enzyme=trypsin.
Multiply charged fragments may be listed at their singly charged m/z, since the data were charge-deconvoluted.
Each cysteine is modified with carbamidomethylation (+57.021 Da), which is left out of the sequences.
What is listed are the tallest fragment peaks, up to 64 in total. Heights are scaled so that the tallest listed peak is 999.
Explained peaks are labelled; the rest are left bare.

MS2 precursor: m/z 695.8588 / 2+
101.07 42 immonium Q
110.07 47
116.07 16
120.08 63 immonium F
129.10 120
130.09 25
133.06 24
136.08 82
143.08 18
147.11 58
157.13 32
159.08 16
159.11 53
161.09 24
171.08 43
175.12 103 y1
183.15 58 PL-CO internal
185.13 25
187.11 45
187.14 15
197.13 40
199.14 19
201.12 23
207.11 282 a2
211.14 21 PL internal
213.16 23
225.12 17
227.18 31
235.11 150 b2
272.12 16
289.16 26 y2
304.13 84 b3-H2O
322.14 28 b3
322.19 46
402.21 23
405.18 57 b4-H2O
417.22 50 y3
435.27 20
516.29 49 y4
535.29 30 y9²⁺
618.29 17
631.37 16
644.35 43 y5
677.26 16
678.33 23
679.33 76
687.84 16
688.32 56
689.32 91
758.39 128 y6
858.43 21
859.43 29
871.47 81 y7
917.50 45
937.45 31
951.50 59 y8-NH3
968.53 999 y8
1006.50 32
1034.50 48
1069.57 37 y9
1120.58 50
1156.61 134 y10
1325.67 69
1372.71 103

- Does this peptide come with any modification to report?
  Nope.

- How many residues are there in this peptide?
  12 amino acid residues.

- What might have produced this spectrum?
  SFSTPLNQVQNR
Match confidence: very high

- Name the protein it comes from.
  Eukaryotic translation initiation factor 3 subunit E (LOC104231579, A0A1U7WZQ2, Nicotiana sylvestris), residues 199 to 210 (other genes whose proteins hold it: 1).

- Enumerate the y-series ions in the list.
  y1, y2, y3, y4, y5, y6, y7, y8, y9 and y10.

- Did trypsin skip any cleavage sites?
  Zero missed sites.